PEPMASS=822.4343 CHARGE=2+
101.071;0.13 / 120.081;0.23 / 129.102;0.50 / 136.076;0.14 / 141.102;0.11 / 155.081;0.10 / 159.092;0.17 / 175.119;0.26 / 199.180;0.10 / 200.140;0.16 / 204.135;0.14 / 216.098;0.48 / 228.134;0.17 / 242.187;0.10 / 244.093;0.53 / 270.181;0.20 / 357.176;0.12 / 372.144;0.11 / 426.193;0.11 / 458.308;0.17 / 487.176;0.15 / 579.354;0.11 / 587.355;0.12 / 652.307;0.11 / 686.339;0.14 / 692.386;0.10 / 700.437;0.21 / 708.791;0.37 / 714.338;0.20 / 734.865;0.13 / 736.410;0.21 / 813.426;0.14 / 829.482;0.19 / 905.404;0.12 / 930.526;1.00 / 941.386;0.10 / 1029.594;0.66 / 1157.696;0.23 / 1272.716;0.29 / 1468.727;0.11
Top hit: [+57.0215]-DAQDKVTELEVALR 0.55; or D[+57.0215]AQDKVTELEVALR 0.35
Measured neutral mass: 1642.854 Da
Fragment matches for the leading candidate:
- y8, 930.526
- y9, 1029.594
- b2, 244.093
- a2, 216.098
- y11, 1272.716
- y1, 175.119
- y10, 1157.696
- y6, 700.437
- y13(2+), 736.410
- b6, 714.338
- y7, 829.482
- y4, 458.308
- b4, 487.176
- parent-H2O(2+), 813.426
- imm(Q), 101.071
- y5, 587.355
- y10(2+), 579.354

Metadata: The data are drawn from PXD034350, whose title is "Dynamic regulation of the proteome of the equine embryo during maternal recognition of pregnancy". The sample under study is from Equus caballus. Sample details: material: embryo (conceptus). Proteins were proteolysed with trypsin. The fragmentation method was HCD, and the measurements were made on Q Exactive HF.